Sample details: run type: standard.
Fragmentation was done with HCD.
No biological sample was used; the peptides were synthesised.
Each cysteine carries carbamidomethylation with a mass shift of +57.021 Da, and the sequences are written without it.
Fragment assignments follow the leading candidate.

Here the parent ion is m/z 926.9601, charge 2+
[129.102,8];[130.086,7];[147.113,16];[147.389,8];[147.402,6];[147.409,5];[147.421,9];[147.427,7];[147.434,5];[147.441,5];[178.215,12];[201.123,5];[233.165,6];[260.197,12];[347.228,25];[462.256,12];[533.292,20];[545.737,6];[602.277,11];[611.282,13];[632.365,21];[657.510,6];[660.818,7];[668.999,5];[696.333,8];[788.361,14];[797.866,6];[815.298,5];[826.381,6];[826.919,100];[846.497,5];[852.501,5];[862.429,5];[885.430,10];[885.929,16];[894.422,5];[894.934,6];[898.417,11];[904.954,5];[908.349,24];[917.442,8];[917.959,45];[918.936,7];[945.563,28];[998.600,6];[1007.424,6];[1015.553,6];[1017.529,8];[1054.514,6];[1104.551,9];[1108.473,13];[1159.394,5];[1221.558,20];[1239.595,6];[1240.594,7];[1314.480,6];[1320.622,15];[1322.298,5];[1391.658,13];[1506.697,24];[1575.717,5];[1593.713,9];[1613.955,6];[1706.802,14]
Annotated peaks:
129.102: y1-H2O
130.086: y1-NH3
147.113: y1
201.123: internal VT
260.197: y2
347.228: y3
462.256: y4
533.292: y5
545.737: b9-H2O^2
602.277: b10-H2O^2
611.282: b10^2
632.365: y6
660.818: b11^2
696.333: b12^2
788.361: b14-H2O^2
826.919: y14^2
846.497: y8
908.349: b7
917.959: p-H2O^2
945.563: y9
1007.424: b8
1108.473: b9
1221.558: b10
1320.622: b11
1391.658: b12
1506.697: b13
1575.717: b14-H2O
1593.713: b14
1706.802: b15
Best match: AEERFCDVTIVADSLK (99%)
Chemical formula: C79H129N21O28S | Calculated monoisotopic mass: 1851.9037 Da | Matched intensity: 68% | Bond coverage: 10 of 15 | Precursor neutral mass: 1851.906 Da | Residues the ladder does not order: A1-E2, E3-D7